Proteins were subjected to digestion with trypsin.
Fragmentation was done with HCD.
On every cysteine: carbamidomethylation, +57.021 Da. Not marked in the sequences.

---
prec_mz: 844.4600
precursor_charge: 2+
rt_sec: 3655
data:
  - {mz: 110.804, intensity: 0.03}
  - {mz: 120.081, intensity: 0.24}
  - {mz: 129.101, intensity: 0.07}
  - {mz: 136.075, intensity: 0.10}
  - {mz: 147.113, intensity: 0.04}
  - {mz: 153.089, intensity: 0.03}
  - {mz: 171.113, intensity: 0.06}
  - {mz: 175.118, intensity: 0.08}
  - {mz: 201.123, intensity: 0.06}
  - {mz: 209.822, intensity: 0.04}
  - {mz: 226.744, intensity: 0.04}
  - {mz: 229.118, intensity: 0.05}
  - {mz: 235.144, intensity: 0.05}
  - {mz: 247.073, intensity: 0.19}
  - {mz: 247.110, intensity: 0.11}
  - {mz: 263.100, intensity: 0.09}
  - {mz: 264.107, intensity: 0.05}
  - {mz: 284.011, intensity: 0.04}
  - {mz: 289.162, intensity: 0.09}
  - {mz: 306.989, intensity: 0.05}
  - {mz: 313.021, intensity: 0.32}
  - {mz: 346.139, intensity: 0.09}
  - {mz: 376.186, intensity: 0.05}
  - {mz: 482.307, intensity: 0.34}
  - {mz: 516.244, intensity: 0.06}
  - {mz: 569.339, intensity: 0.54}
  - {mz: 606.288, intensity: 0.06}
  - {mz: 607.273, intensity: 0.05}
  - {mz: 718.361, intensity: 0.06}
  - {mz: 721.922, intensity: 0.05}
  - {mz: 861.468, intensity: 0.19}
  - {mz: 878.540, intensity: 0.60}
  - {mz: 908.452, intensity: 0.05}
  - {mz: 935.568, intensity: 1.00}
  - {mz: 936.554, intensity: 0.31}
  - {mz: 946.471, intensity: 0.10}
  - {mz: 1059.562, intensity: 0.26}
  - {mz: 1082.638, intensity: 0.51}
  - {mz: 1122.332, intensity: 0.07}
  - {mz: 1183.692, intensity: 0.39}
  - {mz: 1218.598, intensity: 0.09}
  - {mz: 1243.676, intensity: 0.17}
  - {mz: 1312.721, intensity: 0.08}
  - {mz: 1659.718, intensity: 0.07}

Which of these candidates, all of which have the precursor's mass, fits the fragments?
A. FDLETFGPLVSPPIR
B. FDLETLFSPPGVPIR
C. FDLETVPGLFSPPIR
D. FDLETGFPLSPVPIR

Candidate A.

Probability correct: 90%
Interpreted peaks:
120.081,F immonium
175.118,y1
201.123,internal DL-CO
229.118,internal DL
263.100,b2
376.186,b3
482.307,y4
569.339,y5
606.288,b5
878.540,y8
935.568,y9
1082.638,y10
1183.692,y11
1312.721,y12